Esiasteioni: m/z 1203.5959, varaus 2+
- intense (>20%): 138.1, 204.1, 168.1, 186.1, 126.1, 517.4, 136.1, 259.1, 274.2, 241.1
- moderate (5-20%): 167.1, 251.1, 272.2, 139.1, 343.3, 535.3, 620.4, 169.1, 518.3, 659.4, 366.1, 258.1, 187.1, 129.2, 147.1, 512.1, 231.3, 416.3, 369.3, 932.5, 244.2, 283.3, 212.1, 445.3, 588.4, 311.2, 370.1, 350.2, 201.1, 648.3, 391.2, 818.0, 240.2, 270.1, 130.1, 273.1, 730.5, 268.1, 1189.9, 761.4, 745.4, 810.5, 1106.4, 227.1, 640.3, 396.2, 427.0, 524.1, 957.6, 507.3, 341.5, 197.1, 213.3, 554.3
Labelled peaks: none made
Assignment: unidentified

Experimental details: The sample derives from Mus musculus. MS used: Orbitrap Fusion Lumos. Fragment tolerance: 0.5 m/z.